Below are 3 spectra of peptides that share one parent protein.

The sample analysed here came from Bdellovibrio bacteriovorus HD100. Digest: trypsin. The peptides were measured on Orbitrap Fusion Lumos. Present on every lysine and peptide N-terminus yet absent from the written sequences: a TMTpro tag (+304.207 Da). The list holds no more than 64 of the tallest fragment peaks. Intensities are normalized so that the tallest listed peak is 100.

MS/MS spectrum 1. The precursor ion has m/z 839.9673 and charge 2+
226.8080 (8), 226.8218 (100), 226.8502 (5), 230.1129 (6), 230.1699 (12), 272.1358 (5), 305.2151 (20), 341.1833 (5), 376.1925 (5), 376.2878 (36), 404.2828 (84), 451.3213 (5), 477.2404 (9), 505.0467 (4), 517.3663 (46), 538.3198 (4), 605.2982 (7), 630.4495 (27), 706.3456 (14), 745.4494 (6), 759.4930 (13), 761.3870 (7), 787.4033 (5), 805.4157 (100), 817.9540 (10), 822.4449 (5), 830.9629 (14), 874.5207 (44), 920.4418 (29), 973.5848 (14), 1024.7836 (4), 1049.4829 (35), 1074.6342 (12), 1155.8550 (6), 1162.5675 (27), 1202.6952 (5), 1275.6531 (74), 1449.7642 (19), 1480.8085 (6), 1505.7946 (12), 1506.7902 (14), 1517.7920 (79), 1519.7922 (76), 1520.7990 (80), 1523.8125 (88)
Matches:
1) VLIEDVTQTSNR [near certain, 99%]
Peak annotations: 805.4157 is y7; 404.2828 is b1; 1275.6531 is y11; 517.3663 is b2; 874.5207 is b5; 376.2878 is a1; 1049.4829 is y9; 920.4418 is y8; 630.4495 is b3; 1162.5675 is y10; 305.2151 is intact tag; 973.5848 is b6; 830.9629 is parent-H2O++; 706.3456 is y6; 759.4930 is b4; 1074.6342 is b7; 477.2404 is y4; 605.2982 is y5; 230.1129 is int TQ; 787.4033 is y7-H2O; 376.1925 is y3; 1202.6952 is b8; 272.1358 is y2-NH3

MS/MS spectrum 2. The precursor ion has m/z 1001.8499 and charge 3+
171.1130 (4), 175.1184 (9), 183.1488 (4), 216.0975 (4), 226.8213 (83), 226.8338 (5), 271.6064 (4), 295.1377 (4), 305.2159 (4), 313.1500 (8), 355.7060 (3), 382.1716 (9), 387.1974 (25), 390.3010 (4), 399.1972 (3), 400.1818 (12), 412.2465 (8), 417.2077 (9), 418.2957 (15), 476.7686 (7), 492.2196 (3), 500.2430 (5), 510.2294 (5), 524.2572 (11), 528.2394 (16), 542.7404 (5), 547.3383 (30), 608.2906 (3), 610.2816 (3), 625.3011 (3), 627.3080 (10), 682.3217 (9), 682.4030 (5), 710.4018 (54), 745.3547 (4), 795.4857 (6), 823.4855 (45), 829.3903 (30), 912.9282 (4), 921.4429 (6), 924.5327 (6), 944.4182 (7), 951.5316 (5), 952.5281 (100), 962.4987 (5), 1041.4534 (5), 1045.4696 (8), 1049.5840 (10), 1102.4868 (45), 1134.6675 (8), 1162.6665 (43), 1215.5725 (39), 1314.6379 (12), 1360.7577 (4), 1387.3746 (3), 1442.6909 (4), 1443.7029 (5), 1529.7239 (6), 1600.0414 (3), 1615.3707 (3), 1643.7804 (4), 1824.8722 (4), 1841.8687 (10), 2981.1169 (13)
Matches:
1) IEYIEPLPTNSQVLGTDFGTHPDR [near certain, 99%]
Peak annotations: 952.5281 is b5; 710.4018 is b3; 1102.4868 is y10; 823.4855 is b4; 1162.6665 is b7; 1215.5725 is y11; 547.3383 is b2; 829.3903 is y7; 387.1974 is y3; 528.2394 is int PTNSQ; 418.2957 is b1; 400.1818 is int PTNS; 1314.6379 is y12; 524.2572 is y4; 1049.5840 is b6; 1841.8687 is y17; 627.3080 is int PTNSQV; 682.3217 is y6; 175.1184 is y1; 1045.4696 is y9; 1134.6675 is a7; 313.1500 is y5++; 944.4182 is y8; 924.5327 is a5; 921.4429 is y17++; 795.4857 is a4; 1529.7239 is y14; 1443.7029 is y13 M+1; 682.4030 is a3; 542.7404 is y10-H2O++; 390.3010 is a1; 912.9282 is y17-NH3++; 1442.6909 is y13; 1643.7804 is y15; 216.0975 is int TN; 171.1130 is int LG; 1824.8722 is y17-NH3; 1360.7577 is b9; 305.2159 is intact tag; 625.3011 is y5; 608.2906 is y11++

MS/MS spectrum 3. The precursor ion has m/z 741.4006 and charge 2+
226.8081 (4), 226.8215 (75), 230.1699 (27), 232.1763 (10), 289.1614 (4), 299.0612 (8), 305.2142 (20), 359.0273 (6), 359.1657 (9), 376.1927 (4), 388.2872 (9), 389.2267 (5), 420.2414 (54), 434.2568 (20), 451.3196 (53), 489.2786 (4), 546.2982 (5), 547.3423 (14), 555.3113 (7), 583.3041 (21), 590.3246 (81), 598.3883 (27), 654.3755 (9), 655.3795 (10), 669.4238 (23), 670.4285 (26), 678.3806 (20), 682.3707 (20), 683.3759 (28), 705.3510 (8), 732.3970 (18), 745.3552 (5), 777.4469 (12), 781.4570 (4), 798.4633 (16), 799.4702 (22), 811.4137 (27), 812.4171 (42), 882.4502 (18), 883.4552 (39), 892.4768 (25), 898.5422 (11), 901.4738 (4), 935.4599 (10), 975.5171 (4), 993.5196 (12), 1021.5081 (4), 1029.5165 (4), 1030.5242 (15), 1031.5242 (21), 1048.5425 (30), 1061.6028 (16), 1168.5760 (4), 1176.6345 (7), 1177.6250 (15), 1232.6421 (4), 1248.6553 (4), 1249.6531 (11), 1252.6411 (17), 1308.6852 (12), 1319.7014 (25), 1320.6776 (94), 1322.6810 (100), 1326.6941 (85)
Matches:
1) ELMVDTLSGGR [near certain, 99%]
Peak annotations: 590.3246 is y6; 1048.5425 is y10; 892.4768 is b5; 1031.5242 is y10-NH3; 434.2568 is b1; 305.2142 is intact tag; 678.3806 is b3; 732.3970 is parent-H2O++; 1030.5242 is y10-H2O; 547.3423 is b2; 777.4469 is b4; 993.5196 is b6; 935.4599 is y9; 359.1657 is y4-NH3; 705.3510 is y7; 975.5171 is b6-H2O; 1232.6421 is b9-H2O; 489.2786 is y5; 289.1614 is y3; 376.1927 is y4
Likely also present: DYVEAFK (2+), giving 451.3196 is y1; 583.3041 is b2; 598.3883 is y2; 669.4238 is y3; 682.3707 is b3; 798.4633 is y4; 811.4137 is b4; 882.4502 is b5; 1029.5165 is b6

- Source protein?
  Sensory/regulatory protein RpfC (hik, Q6MJD1).

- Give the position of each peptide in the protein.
  IEYIEPLPTNSQVLGTDFGTHPDR (293-316), VLIEDVTQTSNR (384-395), ELMVDTLSGGR (396-406).

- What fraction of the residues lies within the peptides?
  5% coverage, from 47 of 878 residues.